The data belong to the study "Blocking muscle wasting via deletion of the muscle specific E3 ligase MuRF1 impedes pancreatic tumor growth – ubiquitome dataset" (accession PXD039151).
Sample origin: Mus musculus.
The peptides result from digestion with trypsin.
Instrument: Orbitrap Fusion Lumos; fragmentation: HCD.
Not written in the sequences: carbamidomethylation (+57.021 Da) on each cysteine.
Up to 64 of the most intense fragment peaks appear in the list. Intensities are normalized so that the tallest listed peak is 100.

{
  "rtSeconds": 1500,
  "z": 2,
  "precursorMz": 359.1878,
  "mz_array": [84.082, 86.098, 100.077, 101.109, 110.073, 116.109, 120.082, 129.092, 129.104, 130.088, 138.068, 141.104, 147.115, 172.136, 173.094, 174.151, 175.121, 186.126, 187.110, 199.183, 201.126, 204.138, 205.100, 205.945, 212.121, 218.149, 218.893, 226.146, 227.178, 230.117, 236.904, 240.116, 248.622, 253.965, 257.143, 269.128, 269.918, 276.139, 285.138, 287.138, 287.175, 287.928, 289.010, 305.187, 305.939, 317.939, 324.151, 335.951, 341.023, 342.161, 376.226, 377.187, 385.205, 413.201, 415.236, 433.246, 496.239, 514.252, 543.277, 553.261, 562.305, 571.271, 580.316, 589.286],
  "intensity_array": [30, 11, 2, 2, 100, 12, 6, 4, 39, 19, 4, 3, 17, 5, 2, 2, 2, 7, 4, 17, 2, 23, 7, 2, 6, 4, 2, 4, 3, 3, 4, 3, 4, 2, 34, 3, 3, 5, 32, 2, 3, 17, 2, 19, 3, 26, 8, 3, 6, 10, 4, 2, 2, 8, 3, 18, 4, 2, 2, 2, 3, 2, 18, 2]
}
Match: HFGATGK - 99%
Mods: none; Elemental formula: C32H48N10O9; Monoisotopic mass: 716.3606 Da; Intensity explained: 74%; Cleavages seen: 6 of 6; Precursor neutral mass: 716.361 Da; Termini: one end was not made by the enzyme; Order taken from the database: none
Ions assigned:
147.115  y1
204.138  y2
305.187  y3
376.226  y4
433.246  y5
580.316  y6
285.138  b2
342.161  b3
413.201  b4
514.252  b5
571.271  b6
129.104  y1-H2O
130.088  y1-NH3
186.126  y2-H2O
187.110  y2-NH3
287.175  y3-H2O
415.236  y5-H2O
562.305  y6-H2O
324.151  b3-H2O
496.239  b5-H2O
248.622  b5-H2O++
553.261  b6-H2O
257.143  a2
385.205  a4
543.277  a6
173.094  int. AT
205.100  int. FG
230.117  int. GAT
276.139  int. FGA
287.138  int. GATG
377.187  int. FGAT
84.082  imm K-NH3
101.109  imm K
110.073  imm H
120.082  imm F